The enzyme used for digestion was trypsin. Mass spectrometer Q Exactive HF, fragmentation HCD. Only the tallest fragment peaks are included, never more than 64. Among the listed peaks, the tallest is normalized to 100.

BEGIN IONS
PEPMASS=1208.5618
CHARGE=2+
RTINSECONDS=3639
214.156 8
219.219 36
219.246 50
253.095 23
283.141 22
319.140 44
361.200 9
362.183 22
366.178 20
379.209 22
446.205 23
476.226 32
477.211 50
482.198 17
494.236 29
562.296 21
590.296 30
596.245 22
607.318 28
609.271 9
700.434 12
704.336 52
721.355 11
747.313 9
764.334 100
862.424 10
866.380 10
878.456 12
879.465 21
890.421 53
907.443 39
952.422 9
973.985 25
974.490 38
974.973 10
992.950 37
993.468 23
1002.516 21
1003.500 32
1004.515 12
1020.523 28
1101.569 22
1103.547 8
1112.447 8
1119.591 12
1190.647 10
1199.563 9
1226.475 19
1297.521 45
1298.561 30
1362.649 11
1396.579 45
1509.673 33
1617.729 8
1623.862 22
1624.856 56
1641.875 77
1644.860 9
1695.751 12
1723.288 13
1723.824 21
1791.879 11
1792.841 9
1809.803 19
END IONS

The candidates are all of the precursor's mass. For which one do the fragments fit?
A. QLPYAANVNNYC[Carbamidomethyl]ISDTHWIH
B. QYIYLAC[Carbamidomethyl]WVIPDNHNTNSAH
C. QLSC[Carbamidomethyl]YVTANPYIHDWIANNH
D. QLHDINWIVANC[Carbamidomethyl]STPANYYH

The answer is D.

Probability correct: 99%
Assignments: 214.156: a2, 253.095: int. HD, 283.141: int. PAN, 319.140: y2, 361.200: b3-H2O, 362.183: b3-NH3, 366.178: int. LHD, 379.209: b3, 446.205: int. PANY, 476.226: b4-H2O, 477.211: b4-NH3, 482.198: y3, 494.236: b4, 590.296: b5-NH3, 596.245: y4, 607.318: b5, 704.336: b6-NH3, 721.355: b6, 747.313: y6-NH3, 764.334: y6, 890.421: b7-NH3, 907.443: b7, 952.422: y8, 1002.516: b8-H2O, 1003.500: b8-NH3, 1020.523: b8, 1101.569: b9-H2O, 1112.447: y9, 1119.591: b9, 1190.647: b10, 1199.563: prec-H2O^2+, 1226.475: y10, 1297.521: y11, 1396.579: y12, 1509.673: y13, 1695.751: y14, 1809.803: y15